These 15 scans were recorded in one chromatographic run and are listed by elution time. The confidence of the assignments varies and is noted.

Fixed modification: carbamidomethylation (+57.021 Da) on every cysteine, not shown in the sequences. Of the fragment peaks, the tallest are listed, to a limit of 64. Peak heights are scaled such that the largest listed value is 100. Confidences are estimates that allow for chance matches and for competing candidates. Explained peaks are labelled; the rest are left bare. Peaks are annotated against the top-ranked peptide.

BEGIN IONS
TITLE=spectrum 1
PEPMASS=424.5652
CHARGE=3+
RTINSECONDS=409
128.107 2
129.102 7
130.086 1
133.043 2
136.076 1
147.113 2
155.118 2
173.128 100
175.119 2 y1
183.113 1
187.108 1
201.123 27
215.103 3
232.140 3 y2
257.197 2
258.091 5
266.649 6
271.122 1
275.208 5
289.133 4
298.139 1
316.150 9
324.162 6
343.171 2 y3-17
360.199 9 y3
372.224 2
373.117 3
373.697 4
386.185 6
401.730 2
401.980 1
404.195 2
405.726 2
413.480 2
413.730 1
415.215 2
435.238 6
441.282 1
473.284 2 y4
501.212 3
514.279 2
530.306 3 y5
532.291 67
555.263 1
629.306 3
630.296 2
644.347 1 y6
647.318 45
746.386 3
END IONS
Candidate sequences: {"K[GG]KEQNGLQGR": 0.50, "KK[GG]EQNGLQGR": 0.40}
Protein: Permease of the major facilitator superfamily (A0A0F7SV39)
Likely co-fragmented peptide: TVDPCKK/2 at m/z 424.22, with y1 147.113, b2 201.123, y2 275.208, b3 316.150, y3 435.238, y4 532.291, y5 647.318, y6 746.386

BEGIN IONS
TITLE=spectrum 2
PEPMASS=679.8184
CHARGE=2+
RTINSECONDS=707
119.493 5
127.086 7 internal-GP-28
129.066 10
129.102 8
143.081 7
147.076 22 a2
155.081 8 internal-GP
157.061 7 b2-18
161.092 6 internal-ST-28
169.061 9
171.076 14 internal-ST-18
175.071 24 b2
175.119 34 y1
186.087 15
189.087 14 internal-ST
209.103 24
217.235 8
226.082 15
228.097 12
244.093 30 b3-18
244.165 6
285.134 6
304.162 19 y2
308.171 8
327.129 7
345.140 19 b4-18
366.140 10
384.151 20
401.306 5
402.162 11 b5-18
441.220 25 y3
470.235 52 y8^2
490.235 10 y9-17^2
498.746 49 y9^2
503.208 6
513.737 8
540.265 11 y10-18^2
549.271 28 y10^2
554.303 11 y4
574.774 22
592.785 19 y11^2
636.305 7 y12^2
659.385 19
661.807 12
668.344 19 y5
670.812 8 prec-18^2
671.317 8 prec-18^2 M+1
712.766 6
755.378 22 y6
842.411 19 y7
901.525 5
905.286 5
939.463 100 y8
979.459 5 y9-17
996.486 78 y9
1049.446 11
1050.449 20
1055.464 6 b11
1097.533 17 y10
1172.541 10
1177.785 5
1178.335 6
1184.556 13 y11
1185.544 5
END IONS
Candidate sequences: {"SSSTGPSSNLHER": 0.99}
Calculated mass: 1357.6222 Da
Mass error: +0.0 ppm
Intensity explained: 70%
Bonds covered: 12 of 12
Protein: Protein-vacuolar targeting-related protein (A0A0F7SLP7)
Order taken from the database: none

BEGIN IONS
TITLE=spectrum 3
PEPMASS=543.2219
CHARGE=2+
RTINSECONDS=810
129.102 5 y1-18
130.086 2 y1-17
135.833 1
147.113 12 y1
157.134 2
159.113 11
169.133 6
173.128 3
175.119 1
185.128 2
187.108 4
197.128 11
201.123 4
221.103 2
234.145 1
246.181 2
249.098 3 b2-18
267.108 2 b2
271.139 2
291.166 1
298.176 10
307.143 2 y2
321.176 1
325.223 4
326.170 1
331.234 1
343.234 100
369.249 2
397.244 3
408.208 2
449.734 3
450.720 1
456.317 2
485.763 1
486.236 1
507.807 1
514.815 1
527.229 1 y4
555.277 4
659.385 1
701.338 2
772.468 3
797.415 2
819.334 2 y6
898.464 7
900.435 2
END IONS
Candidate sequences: {"EHYEGYCK": 0.90}
Calculated mass: 1084.4284 Da
Mass error: +0.8 ppm
Intensity explained: 12%
Bonds covered: 4 of 7
Protein: Trehalose 6-phosphate phosphatase (A0A0F7SS07)
Order taken from the database: E1-H2, Y3-E4, G5-Y6

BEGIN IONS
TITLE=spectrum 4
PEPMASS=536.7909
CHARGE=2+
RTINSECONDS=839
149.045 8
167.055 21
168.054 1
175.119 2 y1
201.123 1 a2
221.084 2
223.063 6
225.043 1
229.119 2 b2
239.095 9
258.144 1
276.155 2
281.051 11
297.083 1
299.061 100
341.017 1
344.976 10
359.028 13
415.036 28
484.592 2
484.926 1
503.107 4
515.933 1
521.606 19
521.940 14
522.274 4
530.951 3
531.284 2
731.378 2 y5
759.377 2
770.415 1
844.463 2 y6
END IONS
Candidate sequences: {"VELGEQK[GG]R": 0.90}
Calculated mass: 1071.5673 Da
Mass error: -0.0 ppm
Intensity explained: 3%
Bonds covered: 3 of 7
Protein: protein-tyrosine-phosphatase (A0A0F7SQY7)
Order taken from the database: V1-E2, G4-K7

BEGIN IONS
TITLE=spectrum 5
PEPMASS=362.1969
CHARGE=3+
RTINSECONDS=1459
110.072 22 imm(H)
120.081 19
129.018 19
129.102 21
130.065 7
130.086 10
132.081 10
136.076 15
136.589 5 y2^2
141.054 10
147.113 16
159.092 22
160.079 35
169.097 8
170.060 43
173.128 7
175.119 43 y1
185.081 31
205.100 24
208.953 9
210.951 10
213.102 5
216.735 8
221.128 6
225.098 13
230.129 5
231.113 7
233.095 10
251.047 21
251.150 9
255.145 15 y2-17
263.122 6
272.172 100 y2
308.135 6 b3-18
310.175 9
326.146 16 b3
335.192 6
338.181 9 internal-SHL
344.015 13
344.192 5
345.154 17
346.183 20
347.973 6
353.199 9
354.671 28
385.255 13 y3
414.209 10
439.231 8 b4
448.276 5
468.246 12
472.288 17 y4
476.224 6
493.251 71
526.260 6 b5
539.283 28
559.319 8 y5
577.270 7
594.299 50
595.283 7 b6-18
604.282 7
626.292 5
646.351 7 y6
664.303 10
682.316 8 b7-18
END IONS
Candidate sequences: {"TSHLSSSLPR": 0.99}
Calculated mass: 1083.5673 Da
Mass error: +1.5 ppm
Intensity explained: 29%
Bonds covered: 7 of 9
Protein: Uncharacterized protein (A0A0F7SRJ6)
Order taken from the database: T1-H3

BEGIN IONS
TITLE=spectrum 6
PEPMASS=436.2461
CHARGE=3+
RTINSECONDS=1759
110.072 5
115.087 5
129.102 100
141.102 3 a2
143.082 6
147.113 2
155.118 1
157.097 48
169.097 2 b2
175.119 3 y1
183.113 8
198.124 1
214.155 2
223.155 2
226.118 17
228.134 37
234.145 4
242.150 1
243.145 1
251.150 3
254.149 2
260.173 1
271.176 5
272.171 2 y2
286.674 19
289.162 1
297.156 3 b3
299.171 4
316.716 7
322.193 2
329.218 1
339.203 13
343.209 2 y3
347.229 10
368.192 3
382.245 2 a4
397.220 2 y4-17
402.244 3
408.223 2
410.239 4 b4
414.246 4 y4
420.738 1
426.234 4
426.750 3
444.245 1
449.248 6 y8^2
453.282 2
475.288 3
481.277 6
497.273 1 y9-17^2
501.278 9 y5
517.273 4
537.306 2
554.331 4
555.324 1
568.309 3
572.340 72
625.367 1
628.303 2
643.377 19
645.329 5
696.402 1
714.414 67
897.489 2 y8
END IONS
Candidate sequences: {"APQIPGK[GG]SAAPR": 0.90}
Calculated mass: 1305.7153 Da
Mass error: +0.9 ppm
Intensity explained: 8%
Bonds covered: 8 of 11
Protein: Vacuolar protein sorting-associated protein 27 (A0A0F7SQR6)
Order taken from the database: A1-P2, P5-K7

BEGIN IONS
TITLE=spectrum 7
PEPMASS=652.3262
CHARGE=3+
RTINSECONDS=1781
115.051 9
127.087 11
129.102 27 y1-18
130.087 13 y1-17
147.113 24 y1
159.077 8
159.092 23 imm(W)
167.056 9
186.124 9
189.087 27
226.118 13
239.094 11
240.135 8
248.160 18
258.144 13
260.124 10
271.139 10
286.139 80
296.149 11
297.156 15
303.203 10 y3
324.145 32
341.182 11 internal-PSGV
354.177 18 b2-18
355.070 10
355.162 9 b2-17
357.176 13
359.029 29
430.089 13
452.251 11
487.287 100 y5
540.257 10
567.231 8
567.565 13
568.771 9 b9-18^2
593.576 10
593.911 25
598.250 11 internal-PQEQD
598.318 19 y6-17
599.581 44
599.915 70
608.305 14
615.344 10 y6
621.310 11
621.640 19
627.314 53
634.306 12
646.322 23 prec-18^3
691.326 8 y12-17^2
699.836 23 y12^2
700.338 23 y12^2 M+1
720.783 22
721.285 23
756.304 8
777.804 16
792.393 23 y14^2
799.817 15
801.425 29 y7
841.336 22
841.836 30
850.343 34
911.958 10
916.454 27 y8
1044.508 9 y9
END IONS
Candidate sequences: {"EK[GG]GKPQEQDWQPSGVK": 0.75, "EKGK[GG]PQEQDWQPSGVK": 0.20}
Protein: Inorganic phosphate transporter (A0A0F7SEH5)

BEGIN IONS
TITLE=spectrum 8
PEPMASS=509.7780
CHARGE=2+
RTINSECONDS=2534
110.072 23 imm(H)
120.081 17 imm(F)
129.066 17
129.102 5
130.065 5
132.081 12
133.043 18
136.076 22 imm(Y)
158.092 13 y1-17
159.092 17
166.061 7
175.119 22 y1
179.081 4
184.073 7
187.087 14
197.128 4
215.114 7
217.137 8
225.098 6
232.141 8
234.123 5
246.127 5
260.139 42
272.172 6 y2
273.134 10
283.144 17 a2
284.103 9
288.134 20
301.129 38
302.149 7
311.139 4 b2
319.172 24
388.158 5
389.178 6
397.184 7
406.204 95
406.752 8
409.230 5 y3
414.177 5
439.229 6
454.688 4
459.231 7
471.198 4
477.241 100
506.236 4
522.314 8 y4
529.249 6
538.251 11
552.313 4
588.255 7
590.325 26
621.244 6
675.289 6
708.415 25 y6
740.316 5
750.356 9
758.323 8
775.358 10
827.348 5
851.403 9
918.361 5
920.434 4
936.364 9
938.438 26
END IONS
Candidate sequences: {"FYSVIHPR": 0.99}
Calculated mass: 1017.5396 Da
Mass error: +1.8 ppm
Intensity explained: 19%
Bonds covered: 5 of 7
Protein: Threonine dehydratase (A0A0F7SN58)
Order taken from the database: F1-Y2, S3-V4

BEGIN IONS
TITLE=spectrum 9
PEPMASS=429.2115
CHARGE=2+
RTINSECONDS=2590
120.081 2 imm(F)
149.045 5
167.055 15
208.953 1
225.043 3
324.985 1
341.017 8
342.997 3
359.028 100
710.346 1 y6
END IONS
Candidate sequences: {"FGDSLYR": 0.60}

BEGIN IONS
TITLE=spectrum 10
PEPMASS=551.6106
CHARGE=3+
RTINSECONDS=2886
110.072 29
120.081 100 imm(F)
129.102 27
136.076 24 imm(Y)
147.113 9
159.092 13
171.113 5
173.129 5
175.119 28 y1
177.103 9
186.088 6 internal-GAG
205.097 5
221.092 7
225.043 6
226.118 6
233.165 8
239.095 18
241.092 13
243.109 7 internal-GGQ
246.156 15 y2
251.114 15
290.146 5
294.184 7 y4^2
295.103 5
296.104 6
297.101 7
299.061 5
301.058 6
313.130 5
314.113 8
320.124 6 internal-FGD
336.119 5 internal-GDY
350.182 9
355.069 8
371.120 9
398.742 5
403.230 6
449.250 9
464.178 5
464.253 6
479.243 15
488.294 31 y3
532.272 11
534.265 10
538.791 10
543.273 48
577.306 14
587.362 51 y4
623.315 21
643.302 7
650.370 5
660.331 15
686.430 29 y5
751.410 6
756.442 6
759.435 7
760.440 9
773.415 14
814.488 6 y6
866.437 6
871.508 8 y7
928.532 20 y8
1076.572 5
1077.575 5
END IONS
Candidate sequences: {"GGFGDYGAGGQVVK[GG]AR": 0.99}
Calculated mass: 1651.8067 Da
Mass error: +2.0 ppm
Intensity explained: 41%
Bonds covered: 8 of 15
Protein: C2H2-type Zn-finger protein (A0A0F7SME5)
Order taken from the database: G1-A8

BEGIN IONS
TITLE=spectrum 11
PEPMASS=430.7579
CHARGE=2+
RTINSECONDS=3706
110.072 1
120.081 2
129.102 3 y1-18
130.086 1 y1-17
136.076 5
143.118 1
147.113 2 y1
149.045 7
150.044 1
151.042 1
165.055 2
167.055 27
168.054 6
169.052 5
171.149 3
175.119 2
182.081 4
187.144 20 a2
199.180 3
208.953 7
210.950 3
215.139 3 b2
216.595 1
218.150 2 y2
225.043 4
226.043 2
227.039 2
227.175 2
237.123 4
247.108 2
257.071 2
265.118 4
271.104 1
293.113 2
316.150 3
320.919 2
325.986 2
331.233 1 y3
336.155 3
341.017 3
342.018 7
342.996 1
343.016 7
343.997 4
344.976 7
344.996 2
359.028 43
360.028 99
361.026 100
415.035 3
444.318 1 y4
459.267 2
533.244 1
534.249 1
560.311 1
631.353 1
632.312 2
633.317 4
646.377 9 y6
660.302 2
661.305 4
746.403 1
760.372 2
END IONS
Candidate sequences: {"TLSDLLAK": 0.90}
Calculated mass: 859.5015 Da
Mass error: -0.3 ppm
Intensity explained: 9%
Bonds covered: 5 of 7
Protein: Uncharacterized protein (A0A0F7SHP9)
Order taken from the database: T1-L2, S3-D4

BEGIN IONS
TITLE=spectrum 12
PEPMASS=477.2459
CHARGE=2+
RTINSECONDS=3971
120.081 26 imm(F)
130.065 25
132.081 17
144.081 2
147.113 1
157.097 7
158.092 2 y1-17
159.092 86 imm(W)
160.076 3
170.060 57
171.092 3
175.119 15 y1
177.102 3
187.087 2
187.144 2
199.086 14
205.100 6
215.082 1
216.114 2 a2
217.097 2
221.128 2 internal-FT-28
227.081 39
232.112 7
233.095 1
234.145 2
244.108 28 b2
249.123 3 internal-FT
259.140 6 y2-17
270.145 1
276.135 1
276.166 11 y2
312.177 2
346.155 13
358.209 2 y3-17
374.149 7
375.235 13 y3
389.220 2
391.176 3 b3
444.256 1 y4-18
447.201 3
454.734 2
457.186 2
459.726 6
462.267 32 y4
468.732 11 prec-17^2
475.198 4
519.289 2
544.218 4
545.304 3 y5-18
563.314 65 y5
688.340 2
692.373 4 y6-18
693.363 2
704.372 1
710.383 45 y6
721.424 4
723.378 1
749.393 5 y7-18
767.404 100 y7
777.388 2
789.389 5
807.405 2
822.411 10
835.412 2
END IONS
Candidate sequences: {"WGFTSVTR": 0.99}
Calculated mass: 952.4767 Da
Mass error: +0.6 ppm
Intensity explained: 63%
Bonds covered: 7 of 7
Protein: 60s ribosomal protein l10 (A0A0F7SYR7)
Order taken from the database: none

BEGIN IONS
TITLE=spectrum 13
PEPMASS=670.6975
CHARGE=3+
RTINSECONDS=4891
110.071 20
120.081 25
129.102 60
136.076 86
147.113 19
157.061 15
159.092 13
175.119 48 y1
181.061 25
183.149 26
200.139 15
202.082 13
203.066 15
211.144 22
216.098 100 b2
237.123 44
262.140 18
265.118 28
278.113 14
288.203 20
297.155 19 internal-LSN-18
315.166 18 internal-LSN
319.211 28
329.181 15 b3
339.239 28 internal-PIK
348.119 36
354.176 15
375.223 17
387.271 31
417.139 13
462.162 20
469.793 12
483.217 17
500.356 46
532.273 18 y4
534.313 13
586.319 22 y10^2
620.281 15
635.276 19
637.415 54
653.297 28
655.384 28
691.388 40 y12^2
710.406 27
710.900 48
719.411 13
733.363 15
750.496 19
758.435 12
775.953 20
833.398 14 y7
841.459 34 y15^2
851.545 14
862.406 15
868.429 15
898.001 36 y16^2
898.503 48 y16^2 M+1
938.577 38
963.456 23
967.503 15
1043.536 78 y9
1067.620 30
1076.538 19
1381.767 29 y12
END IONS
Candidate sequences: {"SQLSNVPIKPLSVDELDR": 0.90}
Calculated mass: 2009.0793 Da
Mass error: -4.3 ppm
Intensity explained: 31%
Bonds covered: 8 of 17
Protein: ATP-dependent RNA helicase (A0A0F7SSI1)
Order taken from the database: S1-Q2, S4-V6, P7-I8, P10-L11, S12-D14, E15-D17

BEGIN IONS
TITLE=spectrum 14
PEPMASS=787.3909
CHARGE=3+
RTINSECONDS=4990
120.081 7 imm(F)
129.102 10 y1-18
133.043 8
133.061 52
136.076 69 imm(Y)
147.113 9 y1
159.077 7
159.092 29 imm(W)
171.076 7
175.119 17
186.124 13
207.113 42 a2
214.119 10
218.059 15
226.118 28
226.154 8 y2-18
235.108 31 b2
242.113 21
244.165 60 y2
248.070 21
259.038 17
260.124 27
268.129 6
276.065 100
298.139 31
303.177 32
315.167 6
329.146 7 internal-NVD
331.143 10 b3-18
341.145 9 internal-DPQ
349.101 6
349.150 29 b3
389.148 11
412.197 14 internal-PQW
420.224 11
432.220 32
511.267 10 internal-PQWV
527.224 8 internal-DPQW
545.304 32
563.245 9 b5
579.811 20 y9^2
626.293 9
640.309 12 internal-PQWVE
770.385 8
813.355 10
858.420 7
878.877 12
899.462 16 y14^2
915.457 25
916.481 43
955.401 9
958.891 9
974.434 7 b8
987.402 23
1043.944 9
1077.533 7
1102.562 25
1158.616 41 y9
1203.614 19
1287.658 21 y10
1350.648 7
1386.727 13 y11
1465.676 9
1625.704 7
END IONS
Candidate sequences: {"YANVDPQWVEPEEK[GG]AFVPK": 0.90}
Calculated mass: 2359.1485 Da
Mass error: +1.0 ppm
Intensity explained: 40%
Bonds covered: 8 of 18
Protein: Eukaryotic translation initiation factor 3 subunit B (PRT1, A0A0F7SQ31)
Order taken from the database: Y1-A2, V4-D5, P6-W8, P11-V17

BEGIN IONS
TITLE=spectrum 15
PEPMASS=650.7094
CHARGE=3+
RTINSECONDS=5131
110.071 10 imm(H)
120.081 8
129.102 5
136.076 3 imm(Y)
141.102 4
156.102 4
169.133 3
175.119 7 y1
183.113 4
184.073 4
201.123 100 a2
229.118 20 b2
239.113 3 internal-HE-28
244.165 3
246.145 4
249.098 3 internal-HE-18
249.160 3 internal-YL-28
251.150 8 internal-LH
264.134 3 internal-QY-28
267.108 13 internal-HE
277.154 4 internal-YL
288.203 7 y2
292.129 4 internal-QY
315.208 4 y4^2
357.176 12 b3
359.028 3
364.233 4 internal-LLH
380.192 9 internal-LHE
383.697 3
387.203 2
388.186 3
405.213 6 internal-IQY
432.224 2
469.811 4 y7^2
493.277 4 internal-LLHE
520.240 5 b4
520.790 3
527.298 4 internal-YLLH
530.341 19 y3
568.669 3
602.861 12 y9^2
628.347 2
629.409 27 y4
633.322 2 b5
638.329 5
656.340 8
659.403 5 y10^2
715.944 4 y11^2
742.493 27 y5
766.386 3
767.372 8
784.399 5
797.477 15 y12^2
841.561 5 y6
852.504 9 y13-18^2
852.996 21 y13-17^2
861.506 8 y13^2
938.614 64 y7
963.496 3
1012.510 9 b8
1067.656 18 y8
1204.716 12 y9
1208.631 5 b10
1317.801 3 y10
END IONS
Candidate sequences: {"DIQYLLHEPVLVK[GG]LR": 0.99}
Calculated mass: 1949.1098 Da
Mass error: -1.8 ppm
Intensity explained: 85%
Bonds covered: 13 of 14
Protein: Pescadillo homolog (NOP7, A0A0F7SQM4)
Order taken from the database: D1-I2

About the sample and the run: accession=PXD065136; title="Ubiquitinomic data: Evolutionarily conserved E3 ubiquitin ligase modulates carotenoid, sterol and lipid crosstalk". In terms of species, the sample is from Phaffia rhodozyma. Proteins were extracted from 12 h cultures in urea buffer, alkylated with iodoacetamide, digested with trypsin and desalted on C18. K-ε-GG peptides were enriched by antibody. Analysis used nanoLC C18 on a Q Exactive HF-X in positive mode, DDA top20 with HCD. The proteins were cleaved with trypsin. Acquisition: HCD on Q Exactive HF-X.